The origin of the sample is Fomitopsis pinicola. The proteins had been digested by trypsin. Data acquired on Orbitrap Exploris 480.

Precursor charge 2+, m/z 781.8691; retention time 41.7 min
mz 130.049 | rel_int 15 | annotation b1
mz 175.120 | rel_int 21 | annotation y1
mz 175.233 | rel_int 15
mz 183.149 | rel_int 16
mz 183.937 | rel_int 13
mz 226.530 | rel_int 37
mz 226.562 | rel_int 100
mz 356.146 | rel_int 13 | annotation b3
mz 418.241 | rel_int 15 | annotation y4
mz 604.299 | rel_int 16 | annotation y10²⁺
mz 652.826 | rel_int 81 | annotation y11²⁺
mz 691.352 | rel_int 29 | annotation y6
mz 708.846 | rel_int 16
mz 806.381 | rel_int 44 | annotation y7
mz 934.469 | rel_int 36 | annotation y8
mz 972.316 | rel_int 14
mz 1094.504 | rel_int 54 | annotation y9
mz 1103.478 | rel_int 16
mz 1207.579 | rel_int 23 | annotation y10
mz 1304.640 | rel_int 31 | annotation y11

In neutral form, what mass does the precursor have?
Multiplying (m/z − 1.00728) by 2 gives a neutral mass of 1561.724 Da.

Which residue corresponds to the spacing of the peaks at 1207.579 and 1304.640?
Taking the difference yields 97.061, in agreement with proline (P), residue mass 97.053.

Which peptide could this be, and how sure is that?
1. [Acetyl]-SEPLC[Carbamidomethyl]KDC[Carbamidomethyl]ISGVR: 0.99